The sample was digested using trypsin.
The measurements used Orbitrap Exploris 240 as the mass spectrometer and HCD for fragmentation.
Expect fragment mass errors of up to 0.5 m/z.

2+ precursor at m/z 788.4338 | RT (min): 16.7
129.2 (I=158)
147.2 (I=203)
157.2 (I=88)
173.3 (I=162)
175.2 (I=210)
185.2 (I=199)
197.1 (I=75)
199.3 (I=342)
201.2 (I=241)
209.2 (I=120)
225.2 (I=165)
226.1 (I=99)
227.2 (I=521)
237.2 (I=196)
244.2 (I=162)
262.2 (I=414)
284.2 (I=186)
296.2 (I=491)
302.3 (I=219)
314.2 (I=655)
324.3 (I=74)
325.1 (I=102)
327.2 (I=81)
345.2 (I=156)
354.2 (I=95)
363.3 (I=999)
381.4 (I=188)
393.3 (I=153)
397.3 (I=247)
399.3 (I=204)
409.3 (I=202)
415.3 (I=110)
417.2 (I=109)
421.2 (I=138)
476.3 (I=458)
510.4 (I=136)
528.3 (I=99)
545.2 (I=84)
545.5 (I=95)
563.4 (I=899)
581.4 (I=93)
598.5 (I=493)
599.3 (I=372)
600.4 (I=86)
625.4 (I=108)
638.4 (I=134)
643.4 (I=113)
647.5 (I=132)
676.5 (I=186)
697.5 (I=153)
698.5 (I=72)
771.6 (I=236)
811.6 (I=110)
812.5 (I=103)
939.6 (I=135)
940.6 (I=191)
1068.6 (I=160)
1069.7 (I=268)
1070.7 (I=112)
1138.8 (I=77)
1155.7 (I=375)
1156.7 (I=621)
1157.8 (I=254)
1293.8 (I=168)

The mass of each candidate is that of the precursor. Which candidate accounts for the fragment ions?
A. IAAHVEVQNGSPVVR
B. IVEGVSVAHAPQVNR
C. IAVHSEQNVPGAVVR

IAVHSEQNVPGAVVR (C). b and y ions matched: 4 for A, 2 for B and 10 for C.

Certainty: 0.99
Annotated peaks: 157.2: a2 or y1-H2O | 175.2: y1 | 185.2: b2 | 284.2: b3 | 393.3: a4 | 421.2: b4 | 581.4: y6-NH3 | 598.5: y6 | 697.5: y7 | 698.5: y7 isotope | 811.6: y8 | 939.6: y9 | 1068.6: y10 | 1138.8: y11-NH3 | 1155.7: y11